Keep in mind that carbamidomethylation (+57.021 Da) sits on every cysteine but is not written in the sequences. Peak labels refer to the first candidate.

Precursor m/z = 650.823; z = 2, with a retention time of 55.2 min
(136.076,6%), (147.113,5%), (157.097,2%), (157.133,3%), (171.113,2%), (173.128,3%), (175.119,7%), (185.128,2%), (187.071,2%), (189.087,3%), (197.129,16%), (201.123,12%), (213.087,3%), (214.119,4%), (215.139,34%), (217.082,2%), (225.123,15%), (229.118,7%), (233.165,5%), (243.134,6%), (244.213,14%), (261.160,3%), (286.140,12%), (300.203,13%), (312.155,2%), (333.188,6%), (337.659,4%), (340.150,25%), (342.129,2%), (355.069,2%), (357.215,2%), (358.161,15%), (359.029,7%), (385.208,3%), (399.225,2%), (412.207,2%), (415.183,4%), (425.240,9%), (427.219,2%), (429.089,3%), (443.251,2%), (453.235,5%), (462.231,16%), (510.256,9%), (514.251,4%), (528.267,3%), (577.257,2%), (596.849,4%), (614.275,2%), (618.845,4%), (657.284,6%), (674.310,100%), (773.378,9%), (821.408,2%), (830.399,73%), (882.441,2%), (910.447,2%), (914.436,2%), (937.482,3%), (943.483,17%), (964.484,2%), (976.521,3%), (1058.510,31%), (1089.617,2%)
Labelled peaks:
- 157.097: internal GV
- 171.113: internal IG
- 175.119: y1
- 197.129: internal VP
- 201.123: internal ID-CO
- 213.087: internal PD
- 215.139: a2
- 225.123: b2-H2O
- 229.118: internal ID
- 243.134: b2
- 286.140: internal DIG
- 312.155: internal VPD
- 333.188: y3
- 337.659: y6++
- 340.150: b3-H2O
- 342.129: internal PDE
- 358.161: b3
- 385.208: internal DIGV
- 399.225: internal IDIG
- 453.235: b4-H2O
- 462.231: y4
- 510.256: b5-H2O
- 528.267: b5
- 577.257: y5
- 657.284: y6-NH3
- 674.310: y6
- 773.378: y7
- 821.408: b8-H2O
- 830.399: y8
- 943.483: y9
- 1058.510: y10
What it could be:
- EIDIGVPDETGR: 99%
Mods: none | Monoisotopic mass: 1299.6307 Da | Matched intensity: 78% | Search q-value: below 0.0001 | From protein: Cdc48-like protein, putative (EHI_176970, C4LY22) | Residues: 365-376 | Species: Entamoeba histolytica | Order not fixed by the main ion series: E1-I2, T10-G11

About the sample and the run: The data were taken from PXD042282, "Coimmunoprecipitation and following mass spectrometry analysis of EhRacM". The sample comes from Entamoeba histolytica HM-1:IMSS. Sample details: strain: HM-1:IMSS; material: trophozoites; genotype: HA-EhRacM overexpression; treatment: DSP crosslinking; medium: BIS medium; extract: anti-HA co-immunoprecipitation eluate. Protease used: trypsin. What were the spectra measured on? Orbitrap Fusion Lumos.